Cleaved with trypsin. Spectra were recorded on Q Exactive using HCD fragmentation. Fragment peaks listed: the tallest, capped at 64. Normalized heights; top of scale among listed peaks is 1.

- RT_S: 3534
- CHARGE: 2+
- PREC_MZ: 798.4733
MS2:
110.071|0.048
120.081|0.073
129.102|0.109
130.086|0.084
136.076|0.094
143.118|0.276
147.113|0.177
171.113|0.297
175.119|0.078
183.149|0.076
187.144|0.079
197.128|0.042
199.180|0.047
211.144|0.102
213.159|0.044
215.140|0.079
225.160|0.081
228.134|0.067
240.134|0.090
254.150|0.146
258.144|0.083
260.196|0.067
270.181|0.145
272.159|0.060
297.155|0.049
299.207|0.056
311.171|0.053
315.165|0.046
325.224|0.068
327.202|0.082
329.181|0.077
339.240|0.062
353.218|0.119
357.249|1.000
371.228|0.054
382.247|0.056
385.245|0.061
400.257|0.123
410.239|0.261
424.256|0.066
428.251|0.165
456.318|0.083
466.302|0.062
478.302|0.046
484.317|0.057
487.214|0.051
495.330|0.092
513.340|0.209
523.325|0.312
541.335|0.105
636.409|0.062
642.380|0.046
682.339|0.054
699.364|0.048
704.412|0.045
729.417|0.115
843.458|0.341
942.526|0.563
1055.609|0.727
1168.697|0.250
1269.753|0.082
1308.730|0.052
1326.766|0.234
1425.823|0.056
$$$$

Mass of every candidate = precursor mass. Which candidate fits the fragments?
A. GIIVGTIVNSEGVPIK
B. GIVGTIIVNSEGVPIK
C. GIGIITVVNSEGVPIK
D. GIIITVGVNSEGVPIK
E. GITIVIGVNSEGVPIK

B
Matched fragment ions of the b and y series: 13 for A, 19 for B, 12 for C, 11 for D and 14 for E.

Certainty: very strong
Ions assigned:
y1 147.113
y2 260.196
y3 357.249
y4 456.318
y5 513.340
y6 642.380
y7 729.417
y8 843.458
y9 942.526
y10 1055.609
y11 1168.697
y12 1269.753
y13 1326.766
y14 1425.823
b2 171.113
b3 270.181
b4 327.202
b5 428.251
b6 541.335
y1-H2O 129.102
y1-NH3 130.086
y3-H2O 339.240
y14-H2O^2 704.412
b5-H2O 410.239
b6-H2O 523.325
b7-H2O 636.409
a2 143.118
a4 299.207
a5 400.257
int. PI-CO 183.149
int. TI-CO 187.144
int. VP 197.128
int. PI 211.144
int. IV 213.159
int. TI 215.140
int. VGT-H2O 240.134
int. GVP 254.150
int. VGT 258.144
int. GTI 272.159
int. IVGT 371.228
int. GTII 385.245